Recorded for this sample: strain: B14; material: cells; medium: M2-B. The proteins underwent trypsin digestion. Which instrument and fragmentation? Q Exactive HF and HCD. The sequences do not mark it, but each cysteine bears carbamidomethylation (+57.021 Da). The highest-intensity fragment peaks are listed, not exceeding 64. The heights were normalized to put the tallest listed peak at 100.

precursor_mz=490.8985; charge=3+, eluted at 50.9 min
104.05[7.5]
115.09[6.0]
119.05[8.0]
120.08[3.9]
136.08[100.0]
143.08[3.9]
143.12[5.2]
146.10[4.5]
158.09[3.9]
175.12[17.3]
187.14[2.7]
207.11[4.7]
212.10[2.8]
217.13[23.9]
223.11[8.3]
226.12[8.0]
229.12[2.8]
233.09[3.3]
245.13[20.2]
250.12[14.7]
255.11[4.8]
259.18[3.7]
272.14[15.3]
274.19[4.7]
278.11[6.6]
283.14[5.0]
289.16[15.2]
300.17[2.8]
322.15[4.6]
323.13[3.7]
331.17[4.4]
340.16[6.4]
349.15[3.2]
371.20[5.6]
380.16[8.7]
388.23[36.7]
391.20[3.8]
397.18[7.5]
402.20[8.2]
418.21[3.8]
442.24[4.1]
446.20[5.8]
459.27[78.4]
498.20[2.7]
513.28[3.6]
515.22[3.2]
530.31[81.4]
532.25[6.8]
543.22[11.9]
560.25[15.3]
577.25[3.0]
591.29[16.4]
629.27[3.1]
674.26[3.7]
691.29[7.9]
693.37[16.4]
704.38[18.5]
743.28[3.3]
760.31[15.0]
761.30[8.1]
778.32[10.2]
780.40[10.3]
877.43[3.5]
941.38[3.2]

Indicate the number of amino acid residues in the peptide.
Residue count: 13.

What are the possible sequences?
NPQGYMSYAAVNR
ID confidence: confident
Competing matches: none close

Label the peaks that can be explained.
175.12 → y1+ +R
289.16 → y2+ +N
388.23 → y3+ +V
459.27 → y4+ +A
530.31 → y5+ +A
693.37 → y6+ +Y
780.40 → y7+ +S
212.10 → b2+ +NP
340.16 → b3+ +Q
397.18 → b4+ +G
560.25 → b5+ +Y
691.29 → b6+ +M
778.32 → b7+ +S
941.38 → b8+ +Y
158.09 → y1-NH3+
272.14 → y2-NH3+
371.20 → y3-NH3+
442.24 → y4-NH3+
513.28 → y5-NH3+
322.15 → b3-H2O+
323.13 → b3-NH3+
380.16 → b4-NH3+
543.22 → b5-NH3+
674.26 → b6-NH3+
760.31 → b7-H2O+
532.25 → a5+
115.09 → int AA-CO
143.08 → int AA
226.12 → int PQ
283.14 → int PQG
349.15 → int QGY
446.20 → int PQGY
577.25 → int PQGYM
104.05 → imm. M
136.08 → imm. Y